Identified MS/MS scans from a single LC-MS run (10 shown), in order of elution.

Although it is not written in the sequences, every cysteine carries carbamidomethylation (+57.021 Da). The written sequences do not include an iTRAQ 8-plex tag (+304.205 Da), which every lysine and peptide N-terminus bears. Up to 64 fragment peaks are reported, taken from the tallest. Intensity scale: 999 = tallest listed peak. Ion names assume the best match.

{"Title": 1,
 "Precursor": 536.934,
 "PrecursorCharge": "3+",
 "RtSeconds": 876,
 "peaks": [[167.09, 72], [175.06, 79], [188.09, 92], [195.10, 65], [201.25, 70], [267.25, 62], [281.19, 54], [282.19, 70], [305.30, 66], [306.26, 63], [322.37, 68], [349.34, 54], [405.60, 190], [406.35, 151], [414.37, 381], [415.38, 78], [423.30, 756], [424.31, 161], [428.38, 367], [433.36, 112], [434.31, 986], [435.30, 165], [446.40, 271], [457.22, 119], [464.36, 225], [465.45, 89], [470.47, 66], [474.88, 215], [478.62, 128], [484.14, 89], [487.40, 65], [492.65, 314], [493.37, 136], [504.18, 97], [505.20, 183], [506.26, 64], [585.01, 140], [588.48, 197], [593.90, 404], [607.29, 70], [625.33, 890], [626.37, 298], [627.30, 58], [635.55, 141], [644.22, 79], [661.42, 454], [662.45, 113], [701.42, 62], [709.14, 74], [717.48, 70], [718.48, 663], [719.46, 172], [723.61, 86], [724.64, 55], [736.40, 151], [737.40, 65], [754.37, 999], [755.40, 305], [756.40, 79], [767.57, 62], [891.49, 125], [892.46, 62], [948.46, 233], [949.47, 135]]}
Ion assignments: y1 +R (175.06), y2 +F (322.37), y3 +T (423.30), y5 +SD (625.33), y6 +E (754.37), y7 +H (891.49), y7²⁺ (446.40), y8 +G (948.46), y8²⁺ (474.88), y10²⁺ +VQ (588.48), b1 +E (434.31), b3 +VQ (661.42), b4 +G (718.48), b5²⁺ +H (428.38), b6²⁺ +E (492.65), b8²⁺ +SD (593.90), y5-H2O (607.29), y6-H2O (736.40), b4-NH3 (701.42), b8-H2O²⁺ (585.01), b9-H2O²⁺ (635.55), y3 M+1 (424.31), b1 M+1 (435.30), y5 M+1 (626.37), b3 M+1 (662.45), b4 M+1 (719.46), y6 M+1 (755.40), y7 M+1 (892.46), y8 M+1 (949.47)
Peptide call: EVQGHESDTFR 0.99

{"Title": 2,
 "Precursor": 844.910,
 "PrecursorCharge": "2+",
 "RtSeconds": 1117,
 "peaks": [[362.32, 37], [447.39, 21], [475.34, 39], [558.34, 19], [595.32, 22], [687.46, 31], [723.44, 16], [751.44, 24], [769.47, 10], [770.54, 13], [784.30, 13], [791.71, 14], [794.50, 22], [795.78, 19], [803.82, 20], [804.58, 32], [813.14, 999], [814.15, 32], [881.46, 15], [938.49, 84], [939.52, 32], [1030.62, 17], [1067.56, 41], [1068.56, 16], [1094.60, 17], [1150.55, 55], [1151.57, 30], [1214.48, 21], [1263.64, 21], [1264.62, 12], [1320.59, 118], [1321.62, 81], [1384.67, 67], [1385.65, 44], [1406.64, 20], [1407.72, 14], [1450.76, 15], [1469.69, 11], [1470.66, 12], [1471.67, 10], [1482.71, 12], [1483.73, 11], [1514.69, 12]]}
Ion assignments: y4 (595.32), y6 +AQ (794.50), y8 +GS (938.49), y9 +E (1067.56), y10 +M(ox) (1214.48), b1 +G (362.32), b2 +L (475.34), b4 +M(ox)E (751.44), b8 (1094.60), a2 (447.39), y8 M+1 (939.52), y9 M+1 (1068.56)
Peptide call: GLM(ox)EGSAQYQER 0.90

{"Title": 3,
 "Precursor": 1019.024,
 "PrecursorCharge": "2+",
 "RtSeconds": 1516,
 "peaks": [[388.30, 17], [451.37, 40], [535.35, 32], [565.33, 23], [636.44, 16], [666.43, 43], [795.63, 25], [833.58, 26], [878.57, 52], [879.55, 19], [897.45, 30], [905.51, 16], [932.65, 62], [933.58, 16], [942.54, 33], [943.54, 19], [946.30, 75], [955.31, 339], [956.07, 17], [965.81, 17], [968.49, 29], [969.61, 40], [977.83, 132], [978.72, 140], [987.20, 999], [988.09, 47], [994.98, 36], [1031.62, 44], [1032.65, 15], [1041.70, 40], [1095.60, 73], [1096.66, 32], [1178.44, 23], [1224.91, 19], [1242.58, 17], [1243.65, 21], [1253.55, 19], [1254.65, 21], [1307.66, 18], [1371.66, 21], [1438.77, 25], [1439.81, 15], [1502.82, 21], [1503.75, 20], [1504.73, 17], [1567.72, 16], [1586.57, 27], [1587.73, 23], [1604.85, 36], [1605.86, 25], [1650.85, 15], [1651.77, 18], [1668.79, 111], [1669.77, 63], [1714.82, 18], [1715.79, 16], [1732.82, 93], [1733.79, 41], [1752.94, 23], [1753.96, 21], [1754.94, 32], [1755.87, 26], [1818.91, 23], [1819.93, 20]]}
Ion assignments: y1 +K (451.37), y2 +N (565.33), y3 +T (666.43), y4 +E (795.63), y5 +M(ox) (942.54), y6 +V (1041.70), y8 +NV (1254.65), y10 +TM(ox) (1502.82), b2 +TE (535.35), b3 +T (636.44), b5 +M(ox)N (897.45), b7 +VV (1095.60), b9 +M(ox)E (1371.66), b6-H2O (978.72), a6 (968.49), y5 M+1 (943.54), b7 M+1 (1096.66), y10 M+1 (1503.75)
Peptide call: TETM(ox)NVVM(ox)ETNK 0.90

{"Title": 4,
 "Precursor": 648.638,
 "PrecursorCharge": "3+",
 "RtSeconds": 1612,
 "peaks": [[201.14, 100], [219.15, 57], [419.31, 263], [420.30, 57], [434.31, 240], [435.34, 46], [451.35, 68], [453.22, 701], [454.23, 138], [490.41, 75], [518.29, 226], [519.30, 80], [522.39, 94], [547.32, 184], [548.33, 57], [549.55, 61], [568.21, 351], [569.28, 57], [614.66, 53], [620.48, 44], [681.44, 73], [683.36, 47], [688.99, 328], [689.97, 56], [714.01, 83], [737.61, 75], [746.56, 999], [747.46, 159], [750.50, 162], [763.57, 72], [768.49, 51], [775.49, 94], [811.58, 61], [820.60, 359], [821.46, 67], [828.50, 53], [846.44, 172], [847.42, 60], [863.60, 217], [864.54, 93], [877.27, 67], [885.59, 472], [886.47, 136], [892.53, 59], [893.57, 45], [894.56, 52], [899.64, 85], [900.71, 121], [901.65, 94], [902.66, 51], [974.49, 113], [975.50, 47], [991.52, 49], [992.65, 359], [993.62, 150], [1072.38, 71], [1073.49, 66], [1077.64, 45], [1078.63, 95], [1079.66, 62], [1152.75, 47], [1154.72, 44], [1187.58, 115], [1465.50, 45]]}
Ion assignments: y3 +YDR (453.22), y4 +D (568.21), y5 +D (683.36), y6 +Y (846.44), y11²⁺ (714.01), y12²⁺ +V (763.57), b1 +N (419.31), b2 +V (518.29), b3 +Y (681.44), b4 +S (768.49), b9²⁺ (688.99), b10²⁺ +D (746.56), b12²⁺ +YD (885.59), b4-H2O (750.50), a2 (490.41), b1 M+1 (420.30), y3 M+1 (454.23), b2 M+1 (519.30), y4 M+1 (569.28), y6 M+1 (847.42)
Peptide call: NVYSSSRYDDYDR 0.99

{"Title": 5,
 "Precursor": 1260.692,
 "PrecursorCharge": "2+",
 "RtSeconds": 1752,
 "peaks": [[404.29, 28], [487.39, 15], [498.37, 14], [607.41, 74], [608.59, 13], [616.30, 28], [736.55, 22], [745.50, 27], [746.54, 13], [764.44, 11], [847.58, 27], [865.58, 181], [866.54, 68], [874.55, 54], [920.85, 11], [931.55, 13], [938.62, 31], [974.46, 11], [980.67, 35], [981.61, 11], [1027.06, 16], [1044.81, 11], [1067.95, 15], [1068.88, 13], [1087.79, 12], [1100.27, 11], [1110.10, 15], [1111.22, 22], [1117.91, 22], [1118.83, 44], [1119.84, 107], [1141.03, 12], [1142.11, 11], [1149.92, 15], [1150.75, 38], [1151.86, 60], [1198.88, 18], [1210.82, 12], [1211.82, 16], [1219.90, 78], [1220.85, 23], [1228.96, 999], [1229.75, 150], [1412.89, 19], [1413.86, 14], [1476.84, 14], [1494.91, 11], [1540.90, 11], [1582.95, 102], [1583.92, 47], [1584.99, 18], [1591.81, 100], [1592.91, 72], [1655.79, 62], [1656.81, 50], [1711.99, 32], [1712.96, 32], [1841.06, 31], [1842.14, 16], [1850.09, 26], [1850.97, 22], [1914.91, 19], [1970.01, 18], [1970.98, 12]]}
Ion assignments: y2 +KR (607.41), y3 +E (736.55), y4 +E (865.58), y5 +D (980.67), y8 +GLK (1582.95), y9 +E (1711.99), y10 +E (1841.06), b1 +V (404.29), b5 (938.62), b8 +GLK (1540.90), b9 +D (1655.79), y2 M+1 (608.59), y4 M+1 (866.54), y5 M+1 (981.61), y8 M+1 (1583.92), b9 M+1 (1656.81), y9 M+1 (1712.96), y10 M+1 (1842.14)
Peptide call: VM(ox)EEEGLKDEEKR 0.99

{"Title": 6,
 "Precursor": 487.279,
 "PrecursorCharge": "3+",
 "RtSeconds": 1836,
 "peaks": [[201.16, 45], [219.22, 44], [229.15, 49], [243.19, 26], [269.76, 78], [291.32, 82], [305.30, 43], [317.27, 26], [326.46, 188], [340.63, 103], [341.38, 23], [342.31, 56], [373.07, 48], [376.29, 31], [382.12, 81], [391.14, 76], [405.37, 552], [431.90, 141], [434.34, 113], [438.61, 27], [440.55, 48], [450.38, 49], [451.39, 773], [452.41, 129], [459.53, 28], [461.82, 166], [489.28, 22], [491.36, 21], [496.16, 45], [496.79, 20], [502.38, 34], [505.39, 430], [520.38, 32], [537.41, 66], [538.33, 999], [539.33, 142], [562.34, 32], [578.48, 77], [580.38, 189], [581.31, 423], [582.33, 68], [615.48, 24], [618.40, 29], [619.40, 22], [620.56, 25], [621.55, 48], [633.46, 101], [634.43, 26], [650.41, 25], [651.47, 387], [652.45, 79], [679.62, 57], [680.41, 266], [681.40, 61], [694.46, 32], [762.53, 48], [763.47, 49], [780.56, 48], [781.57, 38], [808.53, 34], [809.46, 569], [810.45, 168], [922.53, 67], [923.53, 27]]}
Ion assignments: y1 +K (451.39), y2 +S (538.33), y3 +L (651.47), y3²⁺ (326.46), y4 +E (780.56), b1 +E (434.34), b2 +M(ox) (581.31), b2²⁺ (291.32), b3 +V (680.41), b3²⁺ (340.63), b4 +E (809.46), b4²⁺ (405.37), b5 +L (922.53), b5²⁺ (461.82), b6²⁺ +S (505.39), y2-H2O (520.38), y3-H2O (633.46), y4-H2O (762.53), y1 M+1 (452.41), y2 M+1 (539.33), b2 M+1 (582.33), b3 M+1 (681.40), b4 M+1 (810.45), b5 M+1 (923.53)
Peptide call: EM(ox)VELSK 0.99

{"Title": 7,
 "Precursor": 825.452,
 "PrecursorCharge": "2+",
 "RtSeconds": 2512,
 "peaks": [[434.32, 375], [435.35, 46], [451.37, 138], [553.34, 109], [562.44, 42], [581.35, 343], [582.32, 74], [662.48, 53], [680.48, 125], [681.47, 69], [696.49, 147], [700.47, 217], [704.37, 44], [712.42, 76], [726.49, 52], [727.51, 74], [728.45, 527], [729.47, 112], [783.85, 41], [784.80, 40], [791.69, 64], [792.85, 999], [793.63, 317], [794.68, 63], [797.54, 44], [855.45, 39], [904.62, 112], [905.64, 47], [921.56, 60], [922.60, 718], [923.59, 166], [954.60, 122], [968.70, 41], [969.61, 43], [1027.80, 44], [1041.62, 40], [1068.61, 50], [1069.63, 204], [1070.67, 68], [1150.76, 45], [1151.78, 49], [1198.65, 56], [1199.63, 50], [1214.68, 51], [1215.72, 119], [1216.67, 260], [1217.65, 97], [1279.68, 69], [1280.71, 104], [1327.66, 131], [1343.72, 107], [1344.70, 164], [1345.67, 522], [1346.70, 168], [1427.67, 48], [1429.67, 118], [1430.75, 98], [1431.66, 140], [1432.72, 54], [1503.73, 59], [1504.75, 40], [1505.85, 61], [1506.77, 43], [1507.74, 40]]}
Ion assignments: y1 +K (451.37), y4 +SGT (696.49), y6 +PE (922.60), y7 +F (1069.63), y8 +F (1216.67), b1 +E (434.32), b2 +F (581.35), b3 +F (728.45), b5 +PE (954.60), b6 +S (1041.62), y6-H2O (904.62), y8-H2O (1198.65), a2 (553.34), a3 (700.47), a4 (797.54), b1 M+1 (435.35), b2 M+1 (582.32), b3 M+1 (729.47), y6 M+1 (923.59), y8 M+1 (1217.65)
Peptide call: EFFPESGTK 0.99

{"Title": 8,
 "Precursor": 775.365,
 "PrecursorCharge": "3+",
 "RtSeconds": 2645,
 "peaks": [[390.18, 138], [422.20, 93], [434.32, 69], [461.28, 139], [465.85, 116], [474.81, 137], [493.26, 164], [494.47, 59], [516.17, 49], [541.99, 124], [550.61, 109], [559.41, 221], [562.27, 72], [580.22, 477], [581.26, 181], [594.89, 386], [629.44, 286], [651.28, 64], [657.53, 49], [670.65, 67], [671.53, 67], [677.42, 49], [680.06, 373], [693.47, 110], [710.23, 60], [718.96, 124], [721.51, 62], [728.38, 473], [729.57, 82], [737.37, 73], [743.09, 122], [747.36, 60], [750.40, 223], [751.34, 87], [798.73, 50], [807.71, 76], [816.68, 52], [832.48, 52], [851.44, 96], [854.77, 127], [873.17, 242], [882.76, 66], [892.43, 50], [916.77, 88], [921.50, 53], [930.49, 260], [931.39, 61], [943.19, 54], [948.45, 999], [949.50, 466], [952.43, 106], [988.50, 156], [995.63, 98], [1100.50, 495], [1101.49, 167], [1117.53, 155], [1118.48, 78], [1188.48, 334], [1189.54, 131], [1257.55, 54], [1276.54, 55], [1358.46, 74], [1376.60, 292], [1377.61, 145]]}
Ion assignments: y3 +SCR (422.20), y4 +A (493.26), y5 +S (580.22), y6 +I (693.47), y7 +G (750.40), y8 +T (851.44), y9 +P (948.45), y9²⁺ (474.81), y15²⁺ (798.73), b1 +E (434.32), b3 +M(ox)F (728.38), b5 +PY (988.50), b6 +E (1117.53), b6²⁺ (559.41), b7 +A (1188.48), b7²⁺ (594.89), b9 +ST (1376.60), b10²⁺ +P (737.37), b13²⁺ +TGI (873.17), b14²⁺ +S (916.77), b15²⁺ +A (952.43), b16²⁺ +S (995.63), y5-H2O (562.27), y9-H2O (930.49), y9-H2O²⁺ (465.85), b8-H2O (1257.55), b9-H2O²⁺ (680.06), b15-H2O²⁺ (943.19), b3 M+1 (729.57), y7 M+1 (751.34), y9 M+1 (949.50), b6 M+1 (1118.48), b7 M+1 (1189.54), b9 M+1 (1377.61)
Peptide call: EM(ox)FPYEASTPTGISASCR 0.99

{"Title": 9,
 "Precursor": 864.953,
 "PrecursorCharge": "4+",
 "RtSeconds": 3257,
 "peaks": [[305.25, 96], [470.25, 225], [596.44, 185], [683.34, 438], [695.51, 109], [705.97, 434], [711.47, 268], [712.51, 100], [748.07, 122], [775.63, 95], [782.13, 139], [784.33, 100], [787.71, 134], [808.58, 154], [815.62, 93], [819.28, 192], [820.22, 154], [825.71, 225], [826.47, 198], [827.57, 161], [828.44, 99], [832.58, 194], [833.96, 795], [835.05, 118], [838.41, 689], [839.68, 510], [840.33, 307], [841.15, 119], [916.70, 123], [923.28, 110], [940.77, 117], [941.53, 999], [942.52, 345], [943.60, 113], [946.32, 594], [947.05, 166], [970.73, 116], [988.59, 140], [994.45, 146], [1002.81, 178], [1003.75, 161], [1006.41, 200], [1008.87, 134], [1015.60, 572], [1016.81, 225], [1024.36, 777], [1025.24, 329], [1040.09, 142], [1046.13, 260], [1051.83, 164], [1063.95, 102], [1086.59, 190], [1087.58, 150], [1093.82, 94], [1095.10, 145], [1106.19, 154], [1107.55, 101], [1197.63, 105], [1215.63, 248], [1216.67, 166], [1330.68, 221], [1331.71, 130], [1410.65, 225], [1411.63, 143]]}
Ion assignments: y5 (711.47), y6 +E (840.33), y8 +VF (1086.59), y9 +E (1215.63), y10 +D (1330.68), y15²⁺ (946.32), y16²⁺ +R (1024.36), y16³⁺ (683.34), y19³⁺ +PTD (787.71), y20³⁺ +R (839.68), b3 +SFG (596.44), b6 +TED (941.53), b10 (1410.65), b10²⁺ (705.97), b16²⁺ (1063.95), b24³⁺ (1046.13), y9-H2O (1197.63), b12²⁺ or y13-NH3²⁺ (832.58), y5 M+1 (712.51), b6 M+1 (942.52), y8 M+1 (1087.58), y9 M+1 (1216.67), y10 M+1 (1331.71), b10 M+1 (1411.63)
Peptide call: SFGTEDRPTDRPIPPRDEVFEYIIFR 0.99

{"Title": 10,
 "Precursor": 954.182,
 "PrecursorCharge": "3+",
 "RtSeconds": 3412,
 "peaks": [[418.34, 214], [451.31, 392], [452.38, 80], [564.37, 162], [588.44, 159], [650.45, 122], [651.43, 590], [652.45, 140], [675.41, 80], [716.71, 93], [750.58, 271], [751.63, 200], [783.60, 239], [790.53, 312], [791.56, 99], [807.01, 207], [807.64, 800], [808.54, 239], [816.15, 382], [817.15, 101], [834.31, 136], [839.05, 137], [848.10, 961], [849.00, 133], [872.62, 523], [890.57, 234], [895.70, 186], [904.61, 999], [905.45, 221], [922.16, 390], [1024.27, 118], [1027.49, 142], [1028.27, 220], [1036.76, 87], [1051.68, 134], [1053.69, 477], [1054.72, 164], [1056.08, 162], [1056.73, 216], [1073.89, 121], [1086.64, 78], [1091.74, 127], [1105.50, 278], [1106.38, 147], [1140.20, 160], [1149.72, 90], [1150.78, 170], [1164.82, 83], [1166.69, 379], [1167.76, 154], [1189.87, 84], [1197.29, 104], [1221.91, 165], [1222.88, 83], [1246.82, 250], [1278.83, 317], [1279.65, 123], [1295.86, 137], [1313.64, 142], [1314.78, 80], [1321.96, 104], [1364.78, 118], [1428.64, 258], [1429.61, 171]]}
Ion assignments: y1 +K (451.31), y2 +L (564.37), y3 +S (651.43), y4 +V (750.58), y5 +G (807.64), y7 +VF (1053.69), y8 +L (1166.69), y9 +E (1295.86), b1 +L (418.34), b3 +GL (588.44), b4 +S (675.41), b5 +D (790.53), b7 +M(ox)N (1051.68), b8 +V (1150.78), b9 +Y (1313.64), b10 +D (1428.64), b11²⁺ +H (783.60), b12²⁺ +E (848.10), b13²⁺ +L (904.61), b15²⁺ +VF (1027.49), b16²⁺ +G (1056.08), b17²⁺ +V (1105.50), y9-NH3 (1278.83), b12-H2O²⁺ (839.05), b13-H2O²⁺ (895.70), b18-H2O²⁺ (1140.20), y1 M+1 (452.38), y3 M+1 (652.45), b5 M+1 (791.56), y5 M+1 (808.54), y7 M+1 (1054.72), y8 M+1 (1167.76), y9-NH3 M+1 (1279.65), b9 M+1 (1314.78), b10 M+1 (1429.61)
Peptide call: LGLSDM(ox)NVYDHELVFGVSLK 0.99

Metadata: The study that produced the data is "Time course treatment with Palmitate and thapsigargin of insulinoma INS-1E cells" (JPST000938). Sample species: Rattus rattus. Experimental condition: material: INS-1E insulinoma cells; strain: INS-1E. The protease here was trypsin. Acquisition details: instrument LTQ Orbitrap Velos, fragmentation CID. Expect fragment mass errors of up to 0.5 m/z.